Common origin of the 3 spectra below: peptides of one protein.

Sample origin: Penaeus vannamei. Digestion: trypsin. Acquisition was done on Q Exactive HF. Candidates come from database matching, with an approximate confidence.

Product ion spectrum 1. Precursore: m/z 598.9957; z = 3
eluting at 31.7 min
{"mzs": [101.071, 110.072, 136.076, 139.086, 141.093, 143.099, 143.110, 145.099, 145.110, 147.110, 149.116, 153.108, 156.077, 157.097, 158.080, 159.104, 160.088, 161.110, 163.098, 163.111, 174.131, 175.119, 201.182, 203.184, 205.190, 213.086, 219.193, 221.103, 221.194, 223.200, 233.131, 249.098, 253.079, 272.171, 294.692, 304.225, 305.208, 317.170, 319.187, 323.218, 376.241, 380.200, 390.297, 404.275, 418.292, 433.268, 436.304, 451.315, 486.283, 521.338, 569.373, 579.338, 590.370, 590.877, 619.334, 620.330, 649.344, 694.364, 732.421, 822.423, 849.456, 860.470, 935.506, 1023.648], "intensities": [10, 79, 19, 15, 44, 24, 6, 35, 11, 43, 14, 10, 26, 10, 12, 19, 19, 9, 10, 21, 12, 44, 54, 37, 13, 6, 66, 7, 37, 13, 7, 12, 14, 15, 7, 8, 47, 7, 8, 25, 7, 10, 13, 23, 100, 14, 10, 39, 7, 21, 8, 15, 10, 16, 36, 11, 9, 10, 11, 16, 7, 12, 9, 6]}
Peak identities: 175.119 y1, 272.171 y2, 579.338 y5, 694.364 y6, 822.423 y7, 935.506 y8, 433.268 b1, 619.334 b3, 732.421 b4, 860.470 b5, 101.071 immonium Q, 110.072 immonium H
Candidates:
  [iTRAQ8plex]-QADIQIQDGLHPR, probability 99%

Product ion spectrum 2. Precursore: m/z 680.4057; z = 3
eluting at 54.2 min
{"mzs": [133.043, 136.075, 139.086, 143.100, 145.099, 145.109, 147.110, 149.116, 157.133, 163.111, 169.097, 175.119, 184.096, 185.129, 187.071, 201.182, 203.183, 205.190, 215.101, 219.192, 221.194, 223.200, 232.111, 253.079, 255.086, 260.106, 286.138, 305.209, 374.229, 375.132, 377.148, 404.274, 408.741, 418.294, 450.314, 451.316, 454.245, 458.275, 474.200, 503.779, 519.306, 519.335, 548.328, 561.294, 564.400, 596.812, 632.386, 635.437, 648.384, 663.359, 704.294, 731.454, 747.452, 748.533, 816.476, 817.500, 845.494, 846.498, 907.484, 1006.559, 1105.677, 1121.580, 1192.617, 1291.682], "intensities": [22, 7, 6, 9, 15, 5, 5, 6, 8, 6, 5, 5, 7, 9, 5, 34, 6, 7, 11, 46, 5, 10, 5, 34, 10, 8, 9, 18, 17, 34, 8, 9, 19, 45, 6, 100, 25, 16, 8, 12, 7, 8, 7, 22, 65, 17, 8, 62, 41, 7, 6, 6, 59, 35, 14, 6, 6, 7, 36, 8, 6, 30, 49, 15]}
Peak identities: 451.316 y1, 564.400 y2, 635.437 y3, 418.294 b1, 648.384 b3, 747.452 b4, 907.484 b5, 1006.559 b6, 1121.580 b7, 1192.617 b8, 1291.682 b9, 157.133 LA-CO internal, 185.129 LA internal, 187.071 DA internal, 215.101 VD internal, 232.111 VC[Carbamidomethyl]-CO internal, 260.106 VC[Carbamidomethyl] internal, 286.138 VDA internal, 375.132 C[Carbamidomethyl]VD internal, 474.200 VC[Carbamidomethyl]VD internal, 133.043 immonium C(cam), 305.209 tag ion
Candidates:
  [iTRAQ8plex]-LTEVC[Carbamidomethyl]VDAVLAIK[iTRAQ8plex], probability 99%

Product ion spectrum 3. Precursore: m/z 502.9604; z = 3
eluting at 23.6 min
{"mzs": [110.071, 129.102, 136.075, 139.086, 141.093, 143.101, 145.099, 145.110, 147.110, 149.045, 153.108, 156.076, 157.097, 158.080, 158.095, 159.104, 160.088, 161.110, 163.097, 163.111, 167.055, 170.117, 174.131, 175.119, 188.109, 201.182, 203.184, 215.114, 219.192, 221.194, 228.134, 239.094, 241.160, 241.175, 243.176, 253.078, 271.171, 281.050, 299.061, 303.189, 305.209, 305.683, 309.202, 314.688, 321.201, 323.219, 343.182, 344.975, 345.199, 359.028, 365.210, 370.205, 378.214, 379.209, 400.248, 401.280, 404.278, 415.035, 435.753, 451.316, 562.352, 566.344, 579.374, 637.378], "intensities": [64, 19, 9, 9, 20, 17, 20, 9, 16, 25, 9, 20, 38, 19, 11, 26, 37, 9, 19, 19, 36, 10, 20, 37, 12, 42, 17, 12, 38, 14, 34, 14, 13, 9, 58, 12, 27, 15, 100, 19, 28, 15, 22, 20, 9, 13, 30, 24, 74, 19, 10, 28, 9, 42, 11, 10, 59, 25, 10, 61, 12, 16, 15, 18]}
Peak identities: 451.316 y1, 566.344 y2, 637.378 y3, 404.278 b1, 271.171 b2^2+, 314.688 b3^2+, 379.209 b4^2+, 435.753 b5^2+, 305.683 b3-H2O^2+, 370.205 b4-H2O^2+, 110.071 immonium H, 305.209 tag ion
Candidates:
  [iTRAQ8plex]-VHSELADK[iTRAQ8plex], probability 99%

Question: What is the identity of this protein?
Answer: T-complex protein 1 subunit zeta (C7M84_002812, A0A423TPV2).

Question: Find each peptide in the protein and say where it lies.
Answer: QADIQIQDGLHPR (340-352), VHSELADK (395-402), LTEVCVDAVLAIK (403-415).

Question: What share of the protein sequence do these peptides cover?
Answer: 34 of 766 residues (4%).